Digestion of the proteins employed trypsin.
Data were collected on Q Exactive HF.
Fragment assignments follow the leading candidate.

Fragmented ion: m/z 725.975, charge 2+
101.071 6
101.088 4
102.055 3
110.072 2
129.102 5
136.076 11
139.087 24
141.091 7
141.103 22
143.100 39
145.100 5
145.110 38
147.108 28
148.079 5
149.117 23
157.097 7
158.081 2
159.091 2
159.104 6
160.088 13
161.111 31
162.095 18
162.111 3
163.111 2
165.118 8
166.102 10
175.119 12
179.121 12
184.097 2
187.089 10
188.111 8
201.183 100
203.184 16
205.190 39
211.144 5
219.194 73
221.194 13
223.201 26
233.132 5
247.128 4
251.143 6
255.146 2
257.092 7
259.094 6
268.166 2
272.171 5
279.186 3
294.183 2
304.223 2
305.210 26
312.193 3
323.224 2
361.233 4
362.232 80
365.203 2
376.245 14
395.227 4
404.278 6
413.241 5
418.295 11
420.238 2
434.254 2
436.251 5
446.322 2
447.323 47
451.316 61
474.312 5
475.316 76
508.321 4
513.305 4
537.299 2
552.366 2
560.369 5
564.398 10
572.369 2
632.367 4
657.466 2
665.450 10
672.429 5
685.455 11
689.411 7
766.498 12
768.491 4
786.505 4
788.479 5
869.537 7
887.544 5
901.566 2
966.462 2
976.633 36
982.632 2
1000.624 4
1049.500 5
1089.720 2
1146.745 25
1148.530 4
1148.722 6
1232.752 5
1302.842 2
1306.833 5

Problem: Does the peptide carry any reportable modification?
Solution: Yes, the following: an iTRAQ 8-plex tag on the N-terminus and an iTRAQ 8-plex tag on K8.

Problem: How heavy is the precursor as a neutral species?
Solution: That works out to 1449.935 Da: (m/z − 1.00728) × 2.

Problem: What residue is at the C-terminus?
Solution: K (lysine).

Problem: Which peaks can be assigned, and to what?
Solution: 305.210 tag ion; 312.193 int. PIT; 362.232 b1+; 413.241 int. PITT; 447.323 a2+; 451.316 y1+; 475.316 b2+; 564.398 y2+; 572.369 b3+; 665.450 y3+; 685.455 b4+; 766.498 y4+; 768.491 b5-H2O+; 786.505 b5+; 869.537 b6-H2O+; 887.544 b6+; 976.633 y6+; 982.632 b7-H2O+; 1000.624 b7+; 1089.720 y7+

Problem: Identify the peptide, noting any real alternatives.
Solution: (itraq8)-GLPITTIK(itraq8) - 99%

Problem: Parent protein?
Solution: Scinderin like b (A0A3Q1HLV0), residues 682 to 689.

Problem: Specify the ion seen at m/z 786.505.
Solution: m/z 786.505 corresponds to b5+, i.e. the first 5 residues (GLPIT), charge 1+.